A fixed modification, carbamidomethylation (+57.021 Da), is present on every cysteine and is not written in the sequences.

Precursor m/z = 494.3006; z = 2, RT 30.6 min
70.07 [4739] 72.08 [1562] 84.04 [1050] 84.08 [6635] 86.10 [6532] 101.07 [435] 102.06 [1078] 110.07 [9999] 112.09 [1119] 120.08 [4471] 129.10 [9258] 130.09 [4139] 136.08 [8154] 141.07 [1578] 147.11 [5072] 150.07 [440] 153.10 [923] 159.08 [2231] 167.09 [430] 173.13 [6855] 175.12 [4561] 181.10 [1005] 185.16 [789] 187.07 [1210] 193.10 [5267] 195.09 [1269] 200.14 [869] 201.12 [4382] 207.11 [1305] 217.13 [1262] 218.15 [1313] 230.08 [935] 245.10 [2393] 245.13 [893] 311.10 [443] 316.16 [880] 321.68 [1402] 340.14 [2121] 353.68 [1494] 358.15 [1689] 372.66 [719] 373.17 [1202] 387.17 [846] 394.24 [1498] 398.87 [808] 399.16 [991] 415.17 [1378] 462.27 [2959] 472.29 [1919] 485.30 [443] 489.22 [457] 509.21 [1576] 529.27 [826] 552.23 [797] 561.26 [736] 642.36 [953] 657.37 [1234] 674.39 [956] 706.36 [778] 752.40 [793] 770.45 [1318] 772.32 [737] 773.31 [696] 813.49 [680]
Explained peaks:
72.08 → immonium V
84.04 → immonium E-18
86.10 → immonium L/I
102.06 → immonium E
112.09 → immonium R-17
173.13 → a2
175.12 → y1
201.12 → b2
394.24 → y6^2+
485.30 → precursor-18^2+
657.37 → y5-17
674.39 → y5
770.45 → y6-17
813.49 → b7
Putative peptide: TVLTELRR (confidence 90%)
Matched intensity: 24% | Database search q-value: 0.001 | From protein: UBC core domain-containing protein (100122032, A0A7M7LMP9) | Protein's organism: Nasonia vitripennis | Neutral mass: 986.587 Da

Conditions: The sample is from Nasonia vitripennis. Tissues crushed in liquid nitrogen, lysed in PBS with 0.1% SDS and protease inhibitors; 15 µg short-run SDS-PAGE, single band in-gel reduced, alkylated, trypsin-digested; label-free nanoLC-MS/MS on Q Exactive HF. The digestion used trypsin. Data were collected on Q Exactive HF.